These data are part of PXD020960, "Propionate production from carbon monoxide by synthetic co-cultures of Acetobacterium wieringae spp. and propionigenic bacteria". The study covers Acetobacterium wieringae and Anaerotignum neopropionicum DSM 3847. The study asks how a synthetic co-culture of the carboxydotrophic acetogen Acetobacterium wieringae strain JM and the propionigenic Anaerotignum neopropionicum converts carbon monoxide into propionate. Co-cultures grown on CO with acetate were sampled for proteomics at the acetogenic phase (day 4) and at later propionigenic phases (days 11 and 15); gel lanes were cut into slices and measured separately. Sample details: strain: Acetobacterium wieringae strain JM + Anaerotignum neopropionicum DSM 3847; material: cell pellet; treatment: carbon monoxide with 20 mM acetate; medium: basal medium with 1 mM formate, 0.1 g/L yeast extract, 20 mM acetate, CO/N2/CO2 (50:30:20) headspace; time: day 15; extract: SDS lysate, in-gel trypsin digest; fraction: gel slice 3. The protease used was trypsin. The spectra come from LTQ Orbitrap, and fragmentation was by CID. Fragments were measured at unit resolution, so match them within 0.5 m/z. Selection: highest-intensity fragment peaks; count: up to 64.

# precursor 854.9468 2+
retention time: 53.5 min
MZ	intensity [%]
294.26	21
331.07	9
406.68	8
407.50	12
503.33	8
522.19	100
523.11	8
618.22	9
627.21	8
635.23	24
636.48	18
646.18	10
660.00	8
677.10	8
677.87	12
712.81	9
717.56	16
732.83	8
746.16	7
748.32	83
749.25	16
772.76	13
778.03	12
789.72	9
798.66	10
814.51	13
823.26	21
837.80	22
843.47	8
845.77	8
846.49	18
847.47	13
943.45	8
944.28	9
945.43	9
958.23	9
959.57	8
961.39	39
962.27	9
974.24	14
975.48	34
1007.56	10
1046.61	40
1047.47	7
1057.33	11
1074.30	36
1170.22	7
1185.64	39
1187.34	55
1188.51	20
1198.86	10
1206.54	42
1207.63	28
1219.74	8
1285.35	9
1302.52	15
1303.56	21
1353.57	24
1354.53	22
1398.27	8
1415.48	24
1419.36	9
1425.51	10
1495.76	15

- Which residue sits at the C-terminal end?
  Lysine [K].

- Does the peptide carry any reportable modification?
  Yes, this peptide has oxidation on M5 and carbamidomethylation on C6.

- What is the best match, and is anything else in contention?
  VNAAM(ox)C(cam)AQVLIDIFK
Confidence: very strong

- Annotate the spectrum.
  {"y2": 294.26, "y4": 522.19, "y5": 635.23, "y6": 748.32, "y8": 975.48, "y9": 1046.61, "y10": 1206.54, "y11": 1353.57, "y12^2": 712.81, "y13": 1495.76, "b5": 503.33, "b9": 961.39, "b10": 1074.30, "b11": 1187.34, "b12": 1302.52, "b13": 1415.48, "y5-NH3": 618.22, "b6-NH3": 646.18, "b9-H2O": 943.45, "b9-NH3": 944.28, "b10-NH3": 1057.33, "b11-NH3": 1170.22, "b12-NH3": 1285.35, "prec-H2O^2": 845.77, "y4 iso1": 523.11, "y6 iso1": 749.25, "b9 iso1": 962.27, "y9 iso1": 1047.47, "b11 iso1": 1188.51, "y10 iso1": 1207.63, "y11 iso1": 1354.53}

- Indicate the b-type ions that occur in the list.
  b5, b9, b10, b11, b12 and b13.

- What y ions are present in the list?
  y2, y4, y5, y6, y8, y9, y10, y11, y12 and y13.